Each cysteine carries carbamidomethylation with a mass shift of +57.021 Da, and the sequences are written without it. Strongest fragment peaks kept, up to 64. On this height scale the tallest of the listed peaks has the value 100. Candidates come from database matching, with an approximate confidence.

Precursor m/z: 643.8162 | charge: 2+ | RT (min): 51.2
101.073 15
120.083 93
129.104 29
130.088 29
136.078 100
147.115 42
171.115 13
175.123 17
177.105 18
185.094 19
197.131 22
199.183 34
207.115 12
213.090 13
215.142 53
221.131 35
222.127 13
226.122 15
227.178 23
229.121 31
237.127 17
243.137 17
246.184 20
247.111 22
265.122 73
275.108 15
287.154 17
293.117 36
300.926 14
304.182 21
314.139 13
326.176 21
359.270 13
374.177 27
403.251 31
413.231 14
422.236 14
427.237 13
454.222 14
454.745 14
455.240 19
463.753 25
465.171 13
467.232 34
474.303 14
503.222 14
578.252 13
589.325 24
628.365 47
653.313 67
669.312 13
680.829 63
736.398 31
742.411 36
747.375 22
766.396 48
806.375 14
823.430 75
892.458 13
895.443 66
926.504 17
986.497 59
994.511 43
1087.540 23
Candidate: EYVELWYER
Certainty: 99%
Other candidates: -
Molecular formula: C61H83N13O18
Precursor error: +15.5 ppm
Matched intensity: 29%
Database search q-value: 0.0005
Source protein: Nucleoside triphosphate/diphosphate phosphatase (CKN69_02010, A0A2R7ZYY0)
Location: 162-170
Fragment ions: imm(Y) = 136.08 | y1 = 175.12 | a2 = 265.12 | b2-H2O = 275.11 | b2 = 293.12 | b3-H2O = 374.18 | y3 = 467.23 | b4-H2O = 503.22 | y4 = 653.31 | y5 = 766.40 | y6 = 895.44 | y7 = 994.51
Probably mixed in: FRVPQNTTYSFDDLVK, charge 3, m/z 644.01; its peaks: y1 = 147.12 | y2 = 246.18 | b2 = 304.18 | y3 = 359.27 | b3 = 403.25 | y5 = 589.33 | b5 = 628.37 | y6 = 736.40 | b6 = 742.41 | y7 = 823.43 | y8 = 986.50 | y9 = 1087.54

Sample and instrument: Recorded for this sample: material: bacterial cells; medium: meat simulation medium; time: exponential growth phase. Proteolytic enzyme: trypsin. Acquisition details: instrument Q Exactive HF-X, fragmentation HCD.